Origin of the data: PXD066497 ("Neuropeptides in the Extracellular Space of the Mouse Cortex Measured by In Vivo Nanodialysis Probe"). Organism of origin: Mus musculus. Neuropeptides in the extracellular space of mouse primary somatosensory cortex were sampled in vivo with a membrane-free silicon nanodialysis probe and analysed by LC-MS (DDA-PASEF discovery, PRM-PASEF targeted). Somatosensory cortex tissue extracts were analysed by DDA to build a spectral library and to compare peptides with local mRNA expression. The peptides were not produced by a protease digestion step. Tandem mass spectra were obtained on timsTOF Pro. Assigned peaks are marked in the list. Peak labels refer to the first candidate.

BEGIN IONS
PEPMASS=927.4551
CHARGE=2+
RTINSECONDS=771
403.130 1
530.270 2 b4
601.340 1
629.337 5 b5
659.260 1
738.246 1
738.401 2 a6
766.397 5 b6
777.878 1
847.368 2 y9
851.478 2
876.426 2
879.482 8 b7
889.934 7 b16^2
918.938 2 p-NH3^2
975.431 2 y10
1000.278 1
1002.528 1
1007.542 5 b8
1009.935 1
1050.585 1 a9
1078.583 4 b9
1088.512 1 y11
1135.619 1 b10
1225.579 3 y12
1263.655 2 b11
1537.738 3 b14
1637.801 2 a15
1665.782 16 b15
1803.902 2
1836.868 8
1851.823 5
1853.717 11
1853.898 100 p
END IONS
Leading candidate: MREIVHIQAGQCGNQIG (uncertain, 50%); alternatively MREIVHLQAGQCGNQIG (uncertain, 50%)
These differ only by I and L, which have the same mass.
Neutral mass: 1852.896 Da